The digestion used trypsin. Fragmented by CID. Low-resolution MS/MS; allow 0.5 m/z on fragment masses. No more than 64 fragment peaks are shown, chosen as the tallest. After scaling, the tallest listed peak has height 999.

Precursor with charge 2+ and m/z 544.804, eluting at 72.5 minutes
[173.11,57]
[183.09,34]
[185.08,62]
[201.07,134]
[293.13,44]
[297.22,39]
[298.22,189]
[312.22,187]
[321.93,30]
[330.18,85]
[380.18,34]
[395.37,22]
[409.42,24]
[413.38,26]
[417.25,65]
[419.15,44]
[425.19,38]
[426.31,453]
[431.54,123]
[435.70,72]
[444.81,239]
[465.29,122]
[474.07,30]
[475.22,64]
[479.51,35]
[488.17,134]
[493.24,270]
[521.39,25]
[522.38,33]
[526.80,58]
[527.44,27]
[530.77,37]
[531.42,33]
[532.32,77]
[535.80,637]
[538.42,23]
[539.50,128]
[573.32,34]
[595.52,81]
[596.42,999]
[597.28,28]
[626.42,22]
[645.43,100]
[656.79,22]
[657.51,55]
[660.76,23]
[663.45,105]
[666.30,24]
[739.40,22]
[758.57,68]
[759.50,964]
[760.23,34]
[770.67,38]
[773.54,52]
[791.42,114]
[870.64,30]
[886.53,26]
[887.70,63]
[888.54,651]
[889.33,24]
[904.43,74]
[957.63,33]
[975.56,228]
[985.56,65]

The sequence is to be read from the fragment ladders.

Taking the precursor at m/z 544.804 with its charge of 2+, we get a neutral mass of 1087.593 Da.

y ions in order from the C-terminus, measured from water plus a proton (19.018):
y(n) 185.08: +166.06 = a stretch that the mass alone does not identify
y(n) 298.22: +113.14 = L/I
y(n) 426.31: +128.09 = K/Q
y(n) 539.50: +113.19 = L/I
y(n) 596.42: +56.92 = G
y(n) 759.50: +163.08 = Y
y(n) 888.54: +129.04 = E
y(n) 975.56: +87.02 = S
MH+ minus the last y ion: 113.04 = L/I

b ladder from the N-terminus, baseline proton = 1.007:
b2 201.07: +200.06 = a gap that may be A + E, or L/I + S, or T + V (this step gives no order)
b3 330.18: +129.11 = E
b4 493.24: +163.06 = Y
b6 663.45: +170.21 = a gap that may be A + V, or G + L/I (this step gives no order)
b7 791.42: +127.97 = K/Q
b8 904.43: +113.01 = L/I
Whole peptide (MH+, less water) minus the last b ion: 166.16 = a stretch that the mass alone does not identify

That gives LSEYGL(K/Q)L[gap 166.06]; these steps do not settle the rest. L is written for L/I.

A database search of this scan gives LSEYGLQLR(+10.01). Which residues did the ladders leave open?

The gap of 166.06 is R(+10.01), calculated 166.109.
The peptide's calculated mass is 1087.590 Da.

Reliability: secure, 99%
Peaks accounted for:
- a2+, 173.11
- b2-H2O+, 183.09
- y1+, 185.08
- b2+, 201.07
- y2+, 298.22
- b3-H2O+, 312.22
- b3+, 330.18
- y3+, 426.31
- y7++, 444.81
- a4+, 465.29
- b4-H2O+, 475.22
- y8++, 488.17
- b4+, 493.24
- y4-H2O+, 521.39
- b5-H2O+, 532.32
- p-H2O++, 535.80
- y4+, 539.50
- y5+, 596.42
- y5+ iso1, 597.28
- b6-H2O+, 645.43
- b6+, 663.45
- y6+, 759.50
- b7+, 791.42
- b8-H2O+, 886.53
- y7+, 888.54
- b8+, 904.43
- y8-H2O+, 957.63
- y8+, 975.56